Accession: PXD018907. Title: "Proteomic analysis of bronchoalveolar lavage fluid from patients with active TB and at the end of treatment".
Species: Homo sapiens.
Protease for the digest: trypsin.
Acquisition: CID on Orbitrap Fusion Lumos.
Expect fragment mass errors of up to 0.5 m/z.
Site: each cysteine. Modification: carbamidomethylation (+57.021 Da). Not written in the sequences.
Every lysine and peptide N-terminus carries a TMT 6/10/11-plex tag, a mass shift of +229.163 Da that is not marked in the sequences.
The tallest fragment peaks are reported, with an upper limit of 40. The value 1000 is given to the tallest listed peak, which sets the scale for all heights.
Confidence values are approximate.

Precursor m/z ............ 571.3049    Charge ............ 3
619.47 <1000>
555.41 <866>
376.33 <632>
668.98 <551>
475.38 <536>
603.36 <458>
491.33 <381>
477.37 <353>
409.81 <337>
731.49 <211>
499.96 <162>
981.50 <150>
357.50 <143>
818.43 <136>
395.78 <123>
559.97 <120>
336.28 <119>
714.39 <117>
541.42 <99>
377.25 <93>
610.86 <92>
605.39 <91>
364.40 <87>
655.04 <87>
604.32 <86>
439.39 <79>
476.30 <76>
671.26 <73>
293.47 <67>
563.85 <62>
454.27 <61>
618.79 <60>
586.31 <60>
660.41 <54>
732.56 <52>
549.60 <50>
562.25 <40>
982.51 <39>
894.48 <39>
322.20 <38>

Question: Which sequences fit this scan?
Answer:
1. SHGCFYQQVK [confident]

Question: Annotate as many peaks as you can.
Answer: 336.28 is b4(2+); 376.33 is y1; 377.25 is y1 M+1; 409.81 is b5(2+); 454.27 is b2; 475.38 is y2; 476.30 is y2 M+1; 491.33 is b6(2+); 555.41 is b7(2+); 603.36 is y3; 604.32 is y3 M+1; 619.47 is b8(2+); 668.98 is b9(2+); 671.26 is b4; 714.39 is y4-17; 731.49 is y4; 732.56 is y4 M+1; 818.43 is b5; 894.48 is y5; 981.50 is b6; 982.51 is b6 M+1

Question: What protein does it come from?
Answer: Alpha-2-macroglobulin (A2M, P01023), residues 296 to 305.

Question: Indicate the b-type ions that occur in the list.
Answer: b2, b4, b5, b6, b7, b8 and b9.

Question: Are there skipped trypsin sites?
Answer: Zero missed sites.

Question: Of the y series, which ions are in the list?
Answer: y1, y2, y3, y4 and y5.